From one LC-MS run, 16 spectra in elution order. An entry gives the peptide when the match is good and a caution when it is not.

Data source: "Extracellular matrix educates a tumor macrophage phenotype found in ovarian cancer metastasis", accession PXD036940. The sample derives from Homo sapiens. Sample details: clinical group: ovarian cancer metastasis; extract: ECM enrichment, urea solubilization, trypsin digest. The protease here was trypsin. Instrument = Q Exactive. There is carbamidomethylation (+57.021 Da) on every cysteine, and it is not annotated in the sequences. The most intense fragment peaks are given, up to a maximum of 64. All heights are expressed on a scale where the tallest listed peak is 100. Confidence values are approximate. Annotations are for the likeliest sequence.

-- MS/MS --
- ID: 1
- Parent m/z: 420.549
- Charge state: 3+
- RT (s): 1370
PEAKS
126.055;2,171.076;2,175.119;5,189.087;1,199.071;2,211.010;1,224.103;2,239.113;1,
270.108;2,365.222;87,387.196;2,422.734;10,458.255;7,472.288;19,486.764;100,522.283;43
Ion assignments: 175.119 y1; 189.087 a2; 199.071 b2-H2O; 270.108 b3-H2O; 365.222 y6²⁺; 422.734 y7²⁺; 458.255 y8²⁺; 472.288 y4; 486.764 y9²⁺; 522.283 y10²⁺
First choice: ESAGADTRPTVR
Assignment confidence: 0.99
Matched intensity: 96%
Species: Homo sapiens
Order not fixed by the main ion series: E1-S2, T7-R8, P9-V11

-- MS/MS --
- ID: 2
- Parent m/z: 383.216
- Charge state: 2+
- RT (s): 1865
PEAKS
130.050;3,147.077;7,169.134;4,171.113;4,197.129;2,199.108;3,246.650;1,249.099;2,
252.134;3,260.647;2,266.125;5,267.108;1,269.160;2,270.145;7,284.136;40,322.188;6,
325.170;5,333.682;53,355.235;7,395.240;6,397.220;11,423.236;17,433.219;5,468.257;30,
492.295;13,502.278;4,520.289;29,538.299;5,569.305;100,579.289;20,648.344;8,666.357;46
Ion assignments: 130.050 y1-NH3; 147.077 y1; 169.134 a2; 171.113 int(PT-CO); 197.129 b2; 199.108 int(PT); 252.134 int(PTA-H2O); 266.125 y2-H2O; 267.108 y2-NH3; 270.145 int(PTA); 284.136 y2; 322.188 int(AIH); 325.170 y6-NH3²⁺; 333.682 y6²⁺; 397.220 y3; 423.236 int(TAIH); 468.257 y4; 520.289 int(PTAIH); 569.305 y5; 648.344 y6-H2O; 666.357 y6
First choice: VPTAIHQ
Assignment confidence: 0.99
Matched intensity: 85%
Species: Homo sapiens
Order not fixed by the main ion series: none

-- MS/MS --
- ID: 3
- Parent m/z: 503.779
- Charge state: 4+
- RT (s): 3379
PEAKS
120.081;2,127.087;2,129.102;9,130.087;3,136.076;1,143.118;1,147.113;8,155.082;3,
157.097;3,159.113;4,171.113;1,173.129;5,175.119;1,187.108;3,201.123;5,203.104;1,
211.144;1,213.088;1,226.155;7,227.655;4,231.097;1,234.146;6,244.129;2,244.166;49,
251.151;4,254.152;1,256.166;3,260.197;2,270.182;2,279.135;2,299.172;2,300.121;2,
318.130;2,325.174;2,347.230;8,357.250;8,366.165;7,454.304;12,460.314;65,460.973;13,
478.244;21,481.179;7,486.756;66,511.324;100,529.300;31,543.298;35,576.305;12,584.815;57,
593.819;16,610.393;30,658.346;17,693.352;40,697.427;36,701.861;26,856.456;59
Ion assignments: 127.087 b3³⁺; 129.102 y1-H2O; 130.087 y1-NH3; 147.113 y1; 155.082 int(GP); 157.097 int(VG); 159.113 int(SV-CO); 187.108 int(SV); 203.104 int(TE-CO); 211.144 int(PL); 213.088 int(TE-H2O); 226.155 y2-H2O; 227.655 y4²⁺; 231.097 int(TE); 244.129 int(SVG); 244.166 y2; 251.151 int(LH); 254.152 int(VGP); 256.166 y5²⁺; 300.121 int(TES-H2O); 318.130 int(TES); 357.250 y3; 454.304 y4; 478.244 b8-NH3²⁺; 481.179 int(NHNN[Deamidated]); 486.756 b8²⁺; 511.324 y5; 543.298 b9²⁺; 584.815 b10-H2O²⁺; 593.819 b10²⁺; 610.393 y6; 658.346 b11²⁺; 693.352 b12-NH3²⁺; 697.427 y7; 701.861 b12²⁺
First choice: KLHINHNN[Deamidated]LTESVGPLPK
Assignment confidence: 0.35
Not ruled out: KLHIN[Deamidated]HNNLTESVGPLPK, probability 0.35; KLHINHN[Deamidated]NLTESVGPLPK, probability 0.25
Species: Homo sapiens

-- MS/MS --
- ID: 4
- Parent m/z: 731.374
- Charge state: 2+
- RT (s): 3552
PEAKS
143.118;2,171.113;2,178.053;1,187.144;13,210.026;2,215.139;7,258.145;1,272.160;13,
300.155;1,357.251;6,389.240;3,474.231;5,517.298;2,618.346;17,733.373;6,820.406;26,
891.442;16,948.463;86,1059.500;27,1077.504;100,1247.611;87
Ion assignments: 143.118 int(LG-CO); 171.113 int(LG); 187.144 a2; 215.139 b2; 258.145 y2-H2O; 272.160 b3; 300.155 int(GIE); 389.240 y3; 517.298 y4; 618.346 y5; 733.373 y6; 820.406 y7; 891.442 y8; 948.463 y9; 1059.500 y10-H2O; 1077.504 y10; 1247.611 y12
First choice: TLGIEGASDTQLEK
Assignment confidence: 0.99
Matched intensity: 97%
Species: Homo sapiens
Order not fixed by the main ion series: T1-L2, L12-K14

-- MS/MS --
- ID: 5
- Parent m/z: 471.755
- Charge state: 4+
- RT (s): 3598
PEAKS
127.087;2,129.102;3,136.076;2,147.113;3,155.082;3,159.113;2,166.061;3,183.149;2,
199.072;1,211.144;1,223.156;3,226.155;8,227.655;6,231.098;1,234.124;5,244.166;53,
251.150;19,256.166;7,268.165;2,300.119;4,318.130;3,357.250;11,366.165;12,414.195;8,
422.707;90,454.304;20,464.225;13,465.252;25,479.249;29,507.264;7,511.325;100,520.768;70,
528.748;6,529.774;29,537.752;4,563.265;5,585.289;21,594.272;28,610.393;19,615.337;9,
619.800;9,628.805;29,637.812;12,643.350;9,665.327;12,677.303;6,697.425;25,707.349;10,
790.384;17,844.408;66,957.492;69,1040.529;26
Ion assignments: 127.087 int(GP-CO); 129.102 y1-H2O; 147.113 y1; 155.082 int(GP); 183.149 int(PL-CO); 211.144 int(PL); 223.156 a2; 226.155 y2-H2O; 227.655 y4²⁺; 231.098 int(TE); 244.166 y2; 251.150 b2; 256.166 y5²⁺; 268.165 int(GPL); 300.119 int(TES-H2O); 318.130 int(TES); 357.250 y3; 414.195 b7-NH3²⁺; 422.707 b7²⁺; 454.304 y4; 479.249 b8²⁺; 511.325 y5; 520.768 b9-H2O²⁺; 529.774 b9²⁺; 585.289 b10-H2O²⁺; 610.393 y6; 615.337 b5; 628.805 b11-H2O²⁺; 637.812 b11²⁺; 697.425 y7; 707.349 b13-NH3²⁺; 844.408 b7; 957.492 b8; 1040.529 b9-H2O
First choice: LHINHNN[Deamidated]LTESVGPLPK
Assignment confidence: 0.75
Not ruled out: LHINHN[Deamidated]NLTESVGPLPK, probability 0.20
Species: Homo sapiens

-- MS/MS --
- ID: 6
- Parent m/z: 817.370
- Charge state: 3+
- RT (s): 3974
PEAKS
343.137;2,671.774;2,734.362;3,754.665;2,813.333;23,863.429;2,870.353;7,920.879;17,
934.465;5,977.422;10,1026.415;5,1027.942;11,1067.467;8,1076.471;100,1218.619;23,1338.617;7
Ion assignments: 671.774 y10²⁺; 813.333 y13²⁺; 870.353 y14²⁺; 920.879 y15²⁺; 977.422 y16²⁺; 1026.415 y8; 1027.942 y17²⁺; 1067.467 y18-H2O²⁺; 1076.471 y18²⁺
First choice: GLQPTLTNPGECRPN[Deamidated]FTCACR
Assignment confidence: 0.80

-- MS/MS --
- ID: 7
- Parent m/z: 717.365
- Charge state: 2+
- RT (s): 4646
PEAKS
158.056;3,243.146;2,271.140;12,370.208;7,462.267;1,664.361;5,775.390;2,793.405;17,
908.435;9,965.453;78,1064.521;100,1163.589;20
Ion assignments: 158.056 b1; 243.146 a2; 271.140 b2; 370.208 b3; 462.267 y4; 664.361 y6; 775.390 y7-H2O; 793.405 y7; 908.435 y8; 965.453 y9; 1064.521 y10; 1163.589 y11
First choice: [Carbamyl]-NLVVGDETTSSLR
Assignment confidence: 0.85
Matched intensity: 100%
Species: Homo sapiens
Order not fixed by the main ion series: S10-R13

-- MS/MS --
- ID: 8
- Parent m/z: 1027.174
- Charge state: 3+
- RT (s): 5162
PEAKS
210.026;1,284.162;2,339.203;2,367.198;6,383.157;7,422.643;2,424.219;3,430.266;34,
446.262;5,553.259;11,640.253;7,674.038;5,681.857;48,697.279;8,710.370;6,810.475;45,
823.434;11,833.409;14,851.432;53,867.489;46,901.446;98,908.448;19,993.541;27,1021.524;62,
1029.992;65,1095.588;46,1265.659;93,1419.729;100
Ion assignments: 284.162 b3; 367.198 int(P[Oxidation]GPV); 383.157 int(P[Oxidation]GPD); 424.219 int(P[Oxidation]GPVG); 430.266 y4; 553.259 int(P[Oxidation]GPVGE); 681.857 y14²⁺; 710.370 y15²⁺; 810.475 y8; 823.434 a9; 833.409 b9-H2O; 851.432 b9; 867.489 y9; 901.446 y19²⁺; 908.448 b10; 993.541 a11; 1021.524 b11; 1029.992 y22²⁺; 1095.588 y11; 1265.659 y13; 1419.729 y15
First choice: GIP[Oxidation]GPVGEQGLP[Oxidation]GSP[Oxidation]GPDGPP[Oxidation]GPMGPP[Oxidation]GLP[Oxidation]GLK
Assignment confidence: 0.35

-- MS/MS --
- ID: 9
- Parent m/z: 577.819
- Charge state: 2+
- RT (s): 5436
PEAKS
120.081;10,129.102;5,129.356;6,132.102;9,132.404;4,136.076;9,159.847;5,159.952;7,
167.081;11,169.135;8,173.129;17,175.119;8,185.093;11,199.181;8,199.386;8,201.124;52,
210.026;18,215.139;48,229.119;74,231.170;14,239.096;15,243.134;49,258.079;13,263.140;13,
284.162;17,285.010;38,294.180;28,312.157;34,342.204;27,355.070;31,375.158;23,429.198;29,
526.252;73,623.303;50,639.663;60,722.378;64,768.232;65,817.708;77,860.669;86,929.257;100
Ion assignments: 132.102 y1; 215.139 a2; 231.170 y2; 243.134 b2; 294.180 int(PPV); 429.198 b4; 526.252 b5; 623.303 b6; 722.378 b7
First choice: LEEGPPVTTVL
Assignment confidence: 0.99
Matched intensity: 30%
Order not fixed by the main ion series: L1-E2, E3-G4

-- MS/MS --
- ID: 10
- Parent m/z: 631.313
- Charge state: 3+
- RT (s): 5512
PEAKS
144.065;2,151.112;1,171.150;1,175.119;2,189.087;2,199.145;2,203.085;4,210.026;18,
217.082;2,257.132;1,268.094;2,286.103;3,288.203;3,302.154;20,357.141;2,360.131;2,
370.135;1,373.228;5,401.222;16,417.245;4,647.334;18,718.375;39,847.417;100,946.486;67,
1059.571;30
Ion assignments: 175.119 y1; 189.087 a2; 217.082 b2; 286.103 b3-H2O; 288.203 y2; 357.141 b4-H2O; 417.245 y3; 647.334 y5; 718.375 y6; 847.417 y7; 946.486 y8; 1059.571 y9
First choice: N[Deamidated]TSAASTAQLVEATEELR
Assignment confidence: 0.90
Matched intensity: 79%
Species: Homo sapiens
Order not fixed by the main ion series: N1-T2, S3-Q9, T14-E15

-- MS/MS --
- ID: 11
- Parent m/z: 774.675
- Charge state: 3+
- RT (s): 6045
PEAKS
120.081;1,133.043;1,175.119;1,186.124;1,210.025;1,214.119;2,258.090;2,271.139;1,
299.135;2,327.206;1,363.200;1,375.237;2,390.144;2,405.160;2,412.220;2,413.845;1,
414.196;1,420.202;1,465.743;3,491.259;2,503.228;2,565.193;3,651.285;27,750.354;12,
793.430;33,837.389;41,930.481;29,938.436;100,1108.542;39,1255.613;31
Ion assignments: 120.081 immonium F; 133.043 immonium C(cam); 175.119 y1; 258.090 int(PC); 363.200 y3; 390.144 b4; 405.160 int(PCF); 491.259 y4; 503.228 b5; 565.193 int(PCFC); 651.285 y5; 750.354 y6; 837.389 y7; 938.436 y8; 1108.542 y10; 1255.613 y11
First choice: SAACLPCFCFGITSVCQSTR
Assignment confidence: 0.99
Matched intensity: 77%
Species: Homo sapiens
Order not fixed by the main ion series: S1-C4, P6-C9, G11-I12, S18-T19

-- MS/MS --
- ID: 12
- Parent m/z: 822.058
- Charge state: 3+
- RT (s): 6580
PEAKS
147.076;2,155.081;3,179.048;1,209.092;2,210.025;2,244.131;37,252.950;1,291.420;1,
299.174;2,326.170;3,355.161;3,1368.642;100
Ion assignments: 147.076 y2; 155.081 int(PG); 244.131 y3; 299.174 int(NAL); 326.170 int(PLD); 355.161 y4-H2O; 1368.642 b13
First choice: GMNALHVLEMSANPLDNNGIEPGA
Assignment confidence: 0.60

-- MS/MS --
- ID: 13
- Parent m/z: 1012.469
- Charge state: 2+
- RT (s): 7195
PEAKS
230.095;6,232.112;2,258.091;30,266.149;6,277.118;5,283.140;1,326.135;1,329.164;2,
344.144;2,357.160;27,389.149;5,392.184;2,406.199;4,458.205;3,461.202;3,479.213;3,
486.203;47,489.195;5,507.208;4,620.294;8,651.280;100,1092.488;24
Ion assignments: 230.095 int(PC-CO); 258.091 int(PC); 277.118 y2-H2O; 283.140 int(NPA); 326.135 b3-H2O; 344.144 b3; 357.160 int(PCV); 389.149 int(CVE); 392.184 int(DYL); 406.199 int(YLE); 479.213 a4; 486.203 int(PCVE); 489.195 b4-H2O; 507.208 b4; 620.294 b5; 651.280 y5; 1092.488 b9
First choice: EVDYLETQNPALPCVEF
Assignment confidence: 0.90
Matched intensity: 94%
Species: Homo sapiens
Order not fixed by the main ion series: E1-D3, E6-N9, P10-L12, P13-F17

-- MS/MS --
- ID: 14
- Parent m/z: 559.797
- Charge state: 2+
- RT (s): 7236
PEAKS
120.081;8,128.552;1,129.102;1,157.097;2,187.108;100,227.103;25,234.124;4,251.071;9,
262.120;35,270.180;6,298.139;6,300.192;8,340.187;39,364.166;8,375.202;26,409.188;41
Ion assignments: 120.081 immonium F; 187.108 y2; 227.103 int(PE); 234.124 a2; 262.120 b2; 298.139 int(APE); 300.192 y3; 340.187 int(PEL); 375.202 int(NFL); 409.188 b3
First choice: FNFLAPELPA
Assignment confidence: 0.70

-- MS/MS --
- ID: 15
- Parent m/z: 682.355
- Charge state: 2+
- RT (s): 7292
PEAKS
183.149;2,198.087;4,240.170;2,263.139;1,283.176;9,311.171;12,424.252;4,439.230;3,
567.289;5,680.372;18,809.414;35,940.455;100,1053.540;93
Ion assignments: 198.087 b2; 283.176 a3; 311.171 b3; 424.252 b4; 439.230 y3; 567.289 y4; 680.372 y5; 809.414 y6; 940.455 y7; 1053.540 y8
First choice: [Carbamyl]-GPILMELQTYR
Assignment confidence: 0.90
Matched intensity: 98%
Order not fixed by the main ion series: G1-P2, T9-R11

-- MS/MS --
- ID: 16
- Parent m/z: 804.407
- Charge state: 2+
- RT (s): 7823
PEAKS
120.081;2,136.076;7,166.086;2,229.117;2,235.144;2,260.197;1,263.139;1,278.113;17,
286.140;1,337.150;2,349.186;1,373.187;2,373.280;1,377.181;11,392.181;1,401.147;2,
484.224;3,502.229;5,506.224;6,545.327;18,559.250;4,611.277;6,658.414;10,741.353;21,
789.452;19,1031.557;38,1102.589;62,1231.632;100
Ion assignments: 136.076 immonium Y; 229.117 int(VE); 235.144 int(YV-CO); 260.197 y2; 263.139 int(YV); 278.113 b2; 286.140 int(LGD); 349.186 a3; 373.187 int(QML); 373.280 y3; 377.181 b3; 392.181 int(YVE); 506.224 b4; 545.327 y5; 559.250 b5-H2O; 658.414 y6; 789.452 y7; 1031.557 y9; 1102.589 y10; 1231.632 y11
First choice: [Carbamyl]-AYVEANQMLGDLIK
Assignment confidence: 0.80